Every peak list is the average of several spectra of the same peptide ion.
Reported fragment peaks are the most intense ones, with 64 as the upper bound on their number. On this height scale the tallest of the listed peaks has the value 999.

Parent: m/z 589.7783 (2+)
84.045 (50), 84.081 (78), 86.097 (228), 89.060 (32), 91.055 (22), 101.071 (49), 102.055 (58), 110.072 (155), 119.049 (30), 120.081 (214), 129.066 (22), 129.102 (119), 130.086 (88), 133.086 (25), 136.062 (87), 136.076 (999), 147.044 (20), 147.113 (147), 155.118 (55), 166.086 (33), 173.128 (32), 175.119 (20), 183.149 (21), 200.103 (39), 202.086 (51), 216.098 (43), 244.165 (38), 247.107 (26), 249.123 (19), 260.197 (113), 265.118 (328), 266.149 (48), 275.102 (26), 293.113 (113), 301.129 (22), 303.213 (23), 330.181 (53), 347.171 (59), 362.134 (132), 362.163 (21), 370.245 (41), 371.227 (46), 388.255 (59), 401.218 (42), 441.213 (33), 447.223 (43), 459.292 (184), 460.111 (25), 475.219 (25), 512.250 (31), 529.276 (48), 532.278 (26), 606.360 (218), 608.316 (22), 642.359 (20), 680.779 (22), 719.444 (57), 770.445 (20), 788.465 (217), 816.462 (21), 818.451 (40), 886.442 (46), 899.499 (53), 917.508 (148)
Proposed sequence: YES[Phospho]LFAQLK (99%)
Molecular formula: C52H80N11O18P
Monoisotopic mass: 1177.5420 Da
Intensity explained: 75%
Bond coverage: 7 of 8
Protein's organism: Escherichia coli
Order taken from the database: Y1-E2
Fragment assignments:
mz,ion
84.045,imm(E-18)
84.081,imm(K-17)
86.097,imm(L/I)
101.071,imm(Q)
102.055,imm(E)
120.081,imm(F)
129.102,y1-18
130.086,y1-17
136.076,imm(Y)
147.113,y1
200.103,int. AQ
260.197,y2
265.118,a2
275.102,b2-18
293.113,b2
347.171,int. FAQ
362.134,b3-98
370.245,y3-18
371.227,y3-17
388.255,y3
459.292,y4
460.111,b3
475.219,b4-98
606.360,y5
719.444,y6
788.465,y7-98
886.442,y7
917.508,y8-98

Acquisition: The sample was sourced from Escherichia coli. Acquired with HCD fragmentation.